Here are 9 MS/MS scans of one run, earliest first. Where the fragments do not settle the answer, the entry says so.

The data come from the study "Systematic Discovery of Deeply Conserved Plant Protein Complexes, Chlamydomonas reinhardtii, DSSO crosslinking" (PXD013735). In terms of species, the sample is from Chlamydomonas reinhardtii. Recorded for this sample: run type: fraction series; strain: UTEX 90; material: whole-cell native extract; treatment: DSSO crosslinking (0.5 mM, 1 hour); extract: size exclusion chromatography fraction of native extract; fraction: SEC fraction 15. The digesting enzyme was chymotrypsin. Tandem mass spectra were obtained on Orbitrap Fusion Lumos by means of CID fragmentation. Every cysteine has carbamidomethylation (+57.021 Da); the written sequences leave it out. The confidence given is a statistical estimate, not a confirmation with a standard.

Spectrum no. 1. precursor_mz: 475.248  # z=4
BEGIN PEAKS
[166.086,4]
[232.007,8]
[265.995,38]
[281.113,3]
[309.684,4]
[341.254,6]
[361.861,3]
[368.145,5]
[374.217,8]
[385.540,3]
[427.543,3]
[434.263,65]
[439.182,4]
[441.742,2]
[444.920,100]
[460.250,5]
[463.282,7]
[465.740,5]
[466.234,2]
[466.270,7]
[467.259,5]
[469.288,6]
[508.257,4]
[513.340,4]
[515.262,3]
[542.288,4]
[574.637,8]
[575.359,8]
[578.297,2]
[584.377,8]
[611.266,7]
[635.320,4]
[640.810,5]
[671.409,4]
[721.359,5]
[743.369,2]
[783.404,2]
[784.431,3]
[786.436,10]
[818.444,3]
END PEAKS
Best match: YRRNGTGPAGYSPGIGKF
ID confidence: toss-up
Peak assignments:
  166.086 y1+
  309.684 y6++
  640.810 b12++
  427.543 b12+++
  578.297 b17+++

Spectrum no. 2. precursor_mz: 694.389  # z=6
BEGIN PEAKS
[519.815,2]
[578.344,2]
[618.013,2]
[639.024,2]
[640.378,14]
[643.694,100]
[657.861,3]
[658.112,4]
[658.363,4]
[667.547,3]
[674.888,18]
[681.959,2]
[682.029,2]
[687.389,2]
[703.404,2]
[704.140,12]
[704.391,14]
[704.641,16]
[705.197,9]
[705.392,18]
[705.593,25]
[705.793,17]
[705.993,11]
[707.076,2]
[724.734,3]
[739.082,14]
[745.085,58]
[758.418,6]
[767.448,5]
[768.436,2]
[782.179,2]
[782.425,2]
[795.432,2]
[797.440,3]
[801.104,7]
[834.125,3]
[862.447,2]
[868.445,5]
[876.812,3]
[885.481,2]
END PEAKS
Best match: LGRVVDGLARPVDGKGAVQTKDSRAIESPAPGIVARRSVY
ID confidence: very likely
Calculated mass: 4160.2931 Da; Bond coverage: 9 of 39; Residues whose order the peaks leave open: L1-D6, G7-D13, G16-A17, K21-D22, S23-Y40
Peak assignments:
  643.694 y18+++
  724.734 y20+++
  758.418 y21+++
  801.104 y22+++
  834.125 y23+++
  876.812 y25+++
  640.378 b6+
  674.888 b13++
  703.404 b14++
  767.448 b15++
  745.085 b22+++

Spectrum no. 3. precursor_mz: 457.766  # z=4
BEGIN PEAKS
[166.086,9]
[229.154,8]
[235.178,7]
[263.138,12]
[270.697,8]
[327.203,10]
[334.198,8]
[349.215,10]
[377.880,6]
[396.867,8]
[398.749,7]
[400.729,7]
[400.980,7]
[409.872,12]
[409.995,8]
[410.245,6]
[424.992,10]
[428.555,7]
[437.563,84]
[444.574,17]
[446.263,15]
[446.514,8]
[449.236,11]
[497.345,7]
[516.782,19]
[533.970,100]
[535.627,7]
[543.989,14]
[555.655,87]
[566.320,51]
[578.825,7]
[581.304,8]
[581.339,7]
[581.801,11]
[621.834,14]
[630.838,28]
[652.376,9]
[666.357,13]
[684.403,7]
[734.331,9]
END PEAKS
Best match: IKGVVAEVIHDPGRGAPL
ID confidence: very likely
Calculated mass: 1827.0367 Da; Bond coverage: 6 of 17; Residues whose order the peaks leave open: I1-V5, I9-D11, P12-A16, P17-L18
Peak assignments:
  229.154 y2+
  334.198 y7++
  516.782 y10++
  566.320 y11++
  377.880 y11+++
  630.838 y12++
  666.357 y13++
  444.574 y13+++
  497.345 b5+
  349.215 b7++
  398.749 b8++
  581.339 b11++
  533.970 b16+++
  621.834 y12-H2O++
  327.203 internal GVVA

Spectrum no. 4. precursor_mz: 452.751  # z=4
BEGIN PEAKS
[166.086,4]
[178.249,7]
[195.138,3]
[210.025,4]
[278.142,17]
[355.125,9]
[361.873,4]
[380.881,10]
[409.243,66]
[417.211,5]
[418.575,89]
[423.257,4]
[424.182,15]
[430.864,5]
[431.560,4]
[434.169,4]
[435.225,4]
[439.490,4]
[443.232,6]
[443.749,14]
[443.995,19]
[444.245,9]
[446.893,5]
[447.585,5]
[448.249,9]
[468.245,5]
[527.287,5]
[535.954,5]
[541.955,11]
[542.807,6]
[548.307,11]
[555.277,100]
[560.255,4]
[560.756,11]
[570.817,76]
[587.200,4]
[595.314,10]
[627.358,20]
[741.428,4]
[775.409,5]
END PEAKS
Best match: ALPRVRDFQGISSKSF
ID confidence: very likely
Calculated mass: 1806.9741 Da; Bond coverage: 6 of 15; Residues whose order the peaks leave open: A1-L2, P3-Q9, S13-S15
Peak assignments:
  166.086 y1+
  468.245 y4+
  555.277 y5+
  278.142 y5++
  541.955 y14+++
  361.873 b9+++
  570.817 b10++
  380.881 b10+++
  627.358 b11++
  418.575 b11+++
  447.585 b12+++
  548.307 b15+++
  448.249 p-H2O++++

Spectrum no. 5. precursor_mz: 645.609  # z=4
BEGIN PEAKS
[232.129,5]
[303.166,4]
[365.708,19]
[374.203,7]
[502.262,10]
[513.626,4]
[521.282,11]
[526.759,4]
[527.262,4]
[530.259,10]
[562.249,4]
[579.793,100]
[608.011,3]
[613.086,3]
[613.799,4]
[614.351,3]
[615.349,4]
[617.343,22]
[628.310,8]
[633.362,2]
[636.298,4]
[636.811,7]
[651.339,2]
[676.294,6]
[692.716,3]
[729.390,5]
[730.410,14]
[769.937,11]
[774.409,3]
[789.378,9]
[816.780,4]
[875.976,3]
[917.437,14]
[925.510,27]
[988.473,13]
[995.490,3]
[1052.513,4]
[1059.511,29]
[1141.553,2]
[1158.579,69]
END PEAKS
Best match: IDIRAIREKEASGVPDVPGAASSKL
ID confidence: toss-up
Peak assignments:
  633.362 y7+
  730.410 y8+
  365.708 y8++
  521.282 y11++
  769.937 b14++
  513.626 b14+++
  875.976 b16++
  925.510 b17++
  617.343 b17+++
  816.780 b24+++
  615.349 y7-H2O+
  303.166 internal SSK
  374.203 internal ASSK

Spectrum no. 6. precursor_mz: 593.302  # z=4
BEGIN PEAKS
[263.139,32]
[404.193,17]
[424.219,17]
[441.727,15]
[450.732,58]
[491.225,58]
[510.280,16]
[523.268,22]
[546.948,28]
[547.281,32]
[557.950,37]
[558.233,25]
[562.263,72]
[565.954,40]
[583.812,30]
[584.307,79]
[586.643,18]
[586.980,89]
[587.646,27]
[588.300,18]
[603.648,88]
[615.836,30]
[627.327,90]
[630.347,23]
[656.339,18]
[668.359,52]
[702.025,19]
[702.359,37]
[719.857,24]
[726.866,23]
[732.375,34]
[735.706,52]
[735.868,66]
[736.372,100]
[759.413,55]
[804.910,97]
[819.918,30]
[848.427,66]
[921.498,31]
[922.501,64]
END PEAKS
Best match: GNNYASKHEVVASLPAGLASHTF
ID confidence: very likely
Calculated mass: 2369.1764 Da; Bond coverage: 9 of 22; Residues whose order the peaks leave open: G1-L14
Peak assignments:
  404.193 y3+
  491.225 y4+
  562.263 y5+
  732.375 y7+
  450.732 y9++
  735.868 b14++
  523.268 b15+++
  819.918 b16++
  546.948 b16+++
  848.427 b17++
  565.954 b17+++
  603.648 b18+++
  627.327 b19+++
  656.339 b20+++
  702.025 b21+++
  735.706 b22+++
  441.727 y9-H2O++
  726.866 b14-H2O++
  547.281 b16+++ iso1
  702.359 b21+++ iso1
  736.372 b14++ iso1

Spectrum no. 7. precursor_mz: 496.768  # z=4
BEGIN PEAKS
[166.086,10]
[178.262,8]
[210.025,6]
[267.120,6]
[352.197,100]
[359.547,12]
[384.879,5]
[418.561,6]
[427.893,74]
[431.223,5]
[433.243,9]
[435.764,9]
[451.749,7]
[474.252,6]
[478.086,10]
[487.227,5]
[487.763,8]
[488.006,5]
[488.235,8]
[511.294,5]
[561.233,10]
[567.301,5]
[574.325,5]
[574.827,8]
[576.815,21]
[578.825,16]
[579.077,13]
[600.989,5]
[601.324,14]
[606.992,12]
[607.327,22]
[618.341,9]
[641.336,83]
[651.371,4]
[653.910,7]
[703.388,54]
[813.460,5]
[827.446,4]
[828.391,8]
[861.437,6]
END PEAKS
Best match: AKPLEPKWAMEPGRLNF
ID confidence: very likely
Calculated mass: 1983.0400 Da; Bond coverage: 4 of 16; Residues whose order the peaks leave open: A1-A9, P12-N16
Peak assignments:
  166.086 y1+
  703.388 y6+
  352.197 y6++
  511.294 b9++
  576.815 b10++
  384.879 b10+++
  641.336 b11++
  427.893 b11+++
  606.992 b16+++
  607.327 b16+++ iso1

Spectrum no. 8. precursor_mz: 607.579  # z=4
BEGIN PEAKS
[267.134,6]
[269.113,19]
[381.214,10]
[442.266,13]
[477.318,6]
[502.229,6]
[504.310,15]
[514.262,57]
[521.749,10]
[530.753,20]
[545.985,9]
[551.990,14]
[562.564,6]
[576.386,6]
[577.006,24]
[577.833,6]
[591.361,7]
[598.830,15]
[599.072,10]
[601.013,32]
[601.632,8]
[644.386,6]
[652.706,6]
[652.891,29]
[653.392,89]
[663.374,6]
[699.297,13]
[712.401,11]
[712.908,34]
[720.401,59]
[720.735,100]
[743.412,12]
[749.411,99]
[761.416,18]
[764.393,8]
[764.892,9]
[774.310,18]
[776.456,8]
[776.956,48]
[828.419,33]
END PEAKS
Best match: HLIIVQDGDPTKKIAVPEGFSY
ID confidence: toss-up
Peak assignments:
  269.113 y2+
  699.297 y6+
  477.318 b4+
  576.386 b5+
  577.006 b16+++
  720.401 b20+++
  749.411 b21+++
  720.735 b20+++ iso1

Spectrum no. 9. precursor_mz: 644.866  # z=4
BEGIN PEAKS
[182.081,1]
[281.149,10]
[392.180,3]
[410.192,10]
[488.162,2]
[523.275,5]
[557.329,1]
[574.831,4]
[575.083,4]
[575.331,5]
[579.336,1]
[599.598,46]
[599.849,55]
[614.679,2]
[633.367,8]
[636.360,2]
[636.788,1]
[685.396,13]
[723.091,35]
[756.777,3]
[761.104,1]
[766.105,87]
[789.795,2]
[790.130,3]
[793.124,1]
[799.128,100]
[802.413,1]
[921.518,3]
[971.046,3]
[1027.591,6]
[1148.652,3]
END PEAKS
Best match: KIVGKTVESVVLDETKDVLLEVY
ID confidence: very likely
Calculated mass: 2575.4360 Da; Bond coverage: 6 of 22; Residues whose order the peaks leave open: K1-D17
Peak assignments:
  182.081 y1+
  281.149 y2+
  410.192 y3+
  523.275 y4+
  636.360 y5+
  921.518 b17++
  614.679 b17+++
  971.046 b18++
  1027.591 b19++
  685.396 b19+++
  723.091 b20+++
  1148.652 b21++
  766.105 b21+++
  799.128 b22+++
  392.180 y3-H2O+